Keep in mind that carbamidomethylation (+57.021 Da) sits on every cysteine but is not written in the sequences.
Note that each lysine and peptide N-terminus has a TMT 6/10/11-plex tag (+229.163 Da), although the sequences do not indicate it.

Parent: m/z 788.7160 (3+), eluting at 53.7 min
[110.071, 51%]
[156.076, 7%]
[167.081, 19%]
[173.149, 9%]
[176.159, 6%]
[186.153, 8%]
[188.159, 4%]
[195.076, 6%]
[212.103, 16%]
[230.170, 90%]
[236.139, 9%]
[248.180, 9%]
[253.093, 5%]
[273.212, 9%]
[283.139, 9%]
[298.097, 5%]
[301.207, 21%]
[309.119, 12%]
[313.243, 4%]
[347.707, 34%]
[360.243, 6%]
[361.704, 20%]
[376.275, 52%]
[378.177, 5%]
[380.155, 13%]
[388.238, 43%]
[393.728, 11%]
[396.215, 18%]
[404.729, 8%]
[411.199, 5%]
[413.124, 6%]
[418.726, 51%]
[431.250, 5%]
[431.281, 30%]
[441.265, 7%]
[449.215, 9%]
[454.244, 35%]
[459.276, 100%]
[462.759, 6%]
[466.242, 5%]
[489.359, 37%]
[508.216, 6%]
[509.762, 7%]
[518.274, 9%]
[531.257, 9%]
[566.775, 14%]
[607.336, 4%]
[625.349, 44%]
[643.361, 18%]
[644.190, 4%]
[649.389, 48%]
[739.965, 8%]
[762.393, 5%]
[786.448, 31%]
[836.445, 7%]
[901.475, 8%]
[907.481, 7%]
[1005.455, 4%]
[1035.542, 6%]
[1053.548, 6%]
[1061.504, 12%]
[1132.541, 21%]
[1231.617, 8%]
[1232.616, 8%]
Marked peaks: 376.275 = y1 +K, 489.359 = y2 +L, 649.389 = y3 +C, 786.448 = y4 +H, 393.728 = y4^2, 901.475 = y5 +D, 1061.504 = y6 +C, 531.257 = y6^2, 1132.541 = y7 +A, 566.775 = y7^2, 1231.617 = y8 +V, 301.207 = b1 +A, 388.238 = b2 +S, 459.276 = b3 +A, 1005.455 = b8, 441.265 = b3-18, 625.349 = b5-98, 836.445 = b7-98, 907.481 = b8-98, 1035.542 = b9-98, 273.212 = a1, 360.243 = a2, 431.281 = a3, 212.103 = internal PN, 253.093 = internal DH, 283.139 = internal PNA, 298.097 = internal HC, 411.199 = internal PNAQ, 413.124 = internal CDH, 110.071 = imm(H), 230.170 = whole tag, 1232.616 = y8 M+1
Call: ASAPS(ph)PNAQVACDHCLK (confidence 99%)
Mass error: +3.9 ppm
Share of listed intensity explained: 66%
Bond coverage: 12 of 16
Protein: E3 ubiquitin/ISG15 ligase TRIM25 (TRIM25, Q14258)
Organism: Homo sapiens
Residues the ladder does not order: P4-A8

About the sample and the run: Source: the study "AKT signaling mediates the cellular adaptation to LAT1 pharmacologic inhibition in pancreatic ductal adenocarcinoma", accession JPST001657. organism=Homo sapiens. The proteins had been digested by trypsin. Acquired on Q Exactive.